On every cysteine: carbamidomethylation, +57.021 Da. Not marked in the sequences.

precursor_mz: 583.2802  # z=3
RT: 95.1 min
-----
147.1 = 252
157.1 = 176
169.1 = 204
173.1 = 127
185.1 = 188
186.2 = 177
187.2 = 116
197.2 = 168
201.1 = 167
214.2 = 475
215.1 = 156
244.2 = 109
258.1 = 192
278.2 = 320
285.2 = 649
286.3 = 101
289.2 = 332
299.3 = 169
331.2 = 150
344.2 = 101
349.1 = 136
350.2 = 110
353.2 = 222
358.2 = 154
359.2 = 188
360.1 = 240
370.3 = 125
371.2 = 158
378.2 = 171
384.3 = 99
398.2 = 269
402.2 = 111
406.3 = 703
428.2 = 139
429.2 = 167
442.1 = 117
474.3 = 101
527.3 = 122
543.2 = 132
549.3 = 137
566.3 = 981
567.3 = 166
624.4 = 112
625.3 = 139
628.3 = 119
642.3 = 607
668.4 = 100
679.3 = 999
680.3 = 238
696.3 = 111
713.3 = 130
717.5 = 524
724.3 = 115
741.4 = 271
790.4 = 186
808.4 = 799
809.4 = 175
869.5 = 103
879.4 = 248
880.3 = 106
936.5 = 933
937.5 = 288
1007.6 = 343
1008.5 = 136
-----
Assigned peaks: 147.1 = y1, 278.2 = y2, 349.1 = y3, 406.3 = y4, 566.3 = y5, 679.3 = y6, 808.4 = y7, 879.4 = y8, 936.5 = y9, 1007.6 = y10, 214.2 = b2, 285.2 = b3, 527.3 = b5, 642.3 = b6, 741.4 = b7, 869.5 = b9, 331.2 = y3-H2O, 549.3 = y5-NH3, 790.4 = y7-H2O, 625.3 = b6-NH3, 370.3 = a4, 567.3 = y5 isotope, 680.3 = y6 isotope, 809.4 = y7 isotope, 880.3 = y8 isotope, 937.5 = y9 isotope, 1008.5 = y10 isotope
Best match: VNAIEDVAGAELCGAMK [99%]
Modified residues: only the fixed ones | Calculated mass: 1746.8281 Da | Intensity explained: 62% | Backbone bonds with an ion: 14 of 16 | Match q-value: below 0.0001 | Protein: Glycerol-3-phosphate dehydrogenase [NAD(+)] (AB1Y20_003478, A0AB34JF36) | Protein positions: 225-241 | Species: Prymnesium parvum

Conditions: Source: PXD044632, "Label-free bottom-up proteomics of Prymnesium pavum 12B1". The sample was taken from Prymnesium parvum. Conditions of this sample: strain: 12B1; material: lyophilized cell pellet; extract: tryptic peptides (urea/SDS lysate). The peptides come from proteins digested with trypsin. The peptide ions were fragmented by HCD; the mass spectrometer was Orbitrap Fusion. Fragment masses are of low resolution, good to about 0.5 m/z.